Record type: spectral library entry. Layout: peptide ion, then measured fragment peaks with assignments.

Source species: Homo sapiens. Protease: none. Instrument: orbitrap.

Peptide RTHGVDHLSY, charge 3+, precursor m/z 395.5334
84.080 154
86.097 786 imm(L/I)
110.072 999 imm(H)
111.056 42
112.088 11 imm(R-NH3)
119.049 16
120.080 13
129.103 263
136.076 398 imm(Y)
143.118 132
145.518 15
147.045 11
157.109 15
165.055 161
171.113 16
176.098 12
182.082 376 y1
184.114 79
198.110 66 b3++
201.124 24 int(LS)
214.131 13
220.085 15
223.108 83
225.099 108 int(DH-CO)
226.624 26 b4++
229.177 11
236.065 22
251.103 25 y2-H2O
253.094 45 int(DH)
257.172 16
258.155 24 b2
266.162 27
269.114 216 y2
301.132 19
302.161 11
310.177 16
333.177 14
333.670 86 b6++
352.163 13 int(VDH)
366.184 14
381.189 23
402.200 235 b7++
407.194 11
409.185 51 int(HGVD)
418.208 14
447.234 27
452.235 45 b4
453.208 13 int(DHLS)
522.268 26
523.305 50
551.309 97 b5
552.300 20
568.329 31
579.226 17
594.343 23
609.300 25
649.309 26 b6-NH3
666.332 888 b6
707.316 50
725.330 26
775.397 279 a7
803.388 106 b7
888.381 32
1031.885 20
Confidence: 99%

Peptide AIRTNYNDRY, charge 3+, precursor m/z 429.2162
91.055 46
107.050 30
110.072 27
112.087 30 imm(R-NH3)
119.050 63
120.081 31
129.103 63
136.076 999 imm(Y)
157.134 269 a2
165.055 23
175.120 33
182.082 38 y1
185.129 52 b2
237.123 36
255.110 32
275.181 49
290.147 39
321.157 31 y2-NH3
337.685 44
338.183 192 y2
341.231 35 b3
350.485 32
359.029 97
404.189 57
415.165 37
418.174 64
436.184 39 y3-NH3
442.279 32 b4
452.697 64
453.209 205 y3
496.215 40
511.291 40
528.327 72 a5
535.265 25 int(RTNY)
539.295 53 b5-NH3
550.227 72 y4-NH3
556.323 357 b5
567.253 337 y4
572.297 56
578.221 96
609.301 40
673.341 83
691.390 170 a6
719.386 50 b6
730.318 60 y5
732.337 29
764.331 22
868.362 108
886.371 197
921.422 43
930.396 54
938.444 94
948.412 55
1032.414 43
1050.436 103
1067.456 177
1084.483 127 y8-NH3
1094.463 57
1101.510 253 y8
1111.476 83
1180.540 79
1197.571 81 y9-NH3
1214.591 126 y9
1285.636 206 p
Confidence: 99%

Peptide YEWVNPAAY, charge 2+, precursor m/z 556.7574
84.045 58 imm(E-H2O)
84.081 54
86.097 329
87.056 55 imm(N)
91.055 18
101.072 26
102.056 57 imm(E)
110.072 60
115.087 21
118.087 67
119.050 28
120.081 166
123.044 30
129.103 88
136.076 783 imm(Y)
141.103 71 int(PA-CO)
147.044 39
159.092 243 imm(W)
159.113 46
165.055 432
169.098 149 int(PA)
182.082 999 y1
183.113 45
207.113 51
212.103 94 int(NP)
214.118 21 int(VN)
218.081 63
229.119 50
240.134 150 int(PAA)
253.119 298 y2
258.160 52 int(WV-CO)
265.118 142 a2
275.636 19
277.119 20
283.141 78 int(NPA)
286.155 57 int(WV)
293.114 182 b2
295.167 23
316.131 18 int(EW)
337.152 21
345.108 19
354.177 18 int(NPAA)
400.198 139 int(WVN)
407.156 29
415.197 38 int(EWV)
421.209 88 y4
434.173 23
461.200 47
479.193 192 b3
497.270 24
505.211 50
531.191 18
532.243 28
539.334 18
578.262 106 b4
579.255 21
593.235 47
618.297 83
647.281 55
664.300 25
675.277 55 b5-NH3
692.305 542 b5
789.367 21
843.365 21 b7-NH3
Confidence: 99%

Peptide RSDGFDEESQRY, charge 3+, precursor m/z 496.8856
104.053 111
110.072 321
111.044 64
112.087 70 imm(R-NH3)
115.087 77
120.081 508 imm(F)
129.055 106
129.066 197
129.103 999
132.102 67
136.076 579 imm(Y)
147.065 73
147.077 65
157.134 86
159.113 69
165.055 134
171.099 71
182.082 231 y1
199.071 39 int(ES-H2O)
201.124 73
212.103 75
217.083 101 int(ES)
217.138 42
237.091 41
240.098 236
240.134 46
241.080 53
242.150 82
245.077 98 int(DE)
258.109 134
265.122 214
310.177 44
331.099 370
338.183 84 y2
353.181 44
359.167 126 b3
369.263 85
371.241 67
416.189 334 b4
435.162 169
449.212 44 y3-NH3
466.240 101 y3
475.245 69
482.238 48
492.290 60
493.289 112
499.302 198
535.261 207 y4-H2O
553.276 601 y4
563.258 282 b5
568.363 54
569.377 48
604.322 52
620.344 52
621.345 176
664.311 101 y5-H2O
678.285 562 b6
682.311 320 y5
709.399 59
734.429 183
793.349 49 y6-H2O
807.329 210 b7
807.470 44
811.352 133 y6
Confidence: 99%